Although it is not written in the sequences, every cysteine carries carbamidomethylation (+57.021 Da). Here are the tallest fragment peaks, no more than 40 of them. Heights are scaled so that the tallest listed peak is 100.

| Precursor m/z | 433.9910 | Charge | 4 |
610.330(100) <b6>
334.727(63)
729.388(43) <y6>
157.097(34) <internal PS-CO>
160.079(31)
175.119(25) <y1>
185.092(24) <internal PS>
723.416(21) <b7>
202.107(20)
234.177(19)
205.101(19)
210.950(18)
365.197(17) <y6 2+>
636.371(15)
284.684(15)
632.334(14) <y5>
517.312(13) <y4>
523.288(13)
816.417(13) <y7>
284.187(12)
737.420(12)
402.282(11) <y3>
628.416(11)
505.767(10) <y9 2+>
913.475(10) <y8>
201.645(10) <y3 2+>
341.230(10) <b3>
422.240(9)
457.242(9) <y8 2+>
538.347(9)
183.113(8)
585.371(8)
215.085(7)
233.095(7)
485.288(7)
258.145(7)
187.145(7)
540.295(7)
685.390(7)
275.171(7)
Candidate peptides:
  ALRPGDLPPSPDDVKR	0.99
Mods: none; Formula: C75H125N23O24; Calculated mass: 1731.9268 Da; Mass error: +4.7 ppm; Matched intensity: 52%; Bond coverage: 10 of 15; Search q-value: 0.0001; From protein: Tripartite motif-containing protein 3 (Trim3, Q9R1R2); Neutral mass: 1731.935 Da

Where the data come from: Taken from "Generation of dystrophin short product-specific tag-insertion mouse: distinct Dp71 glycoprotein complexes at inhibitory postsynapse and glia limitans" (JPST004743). Source organism: Mus musculus. Protease: trypsin. Data were collected with HCD fragmentation on Q Exactive.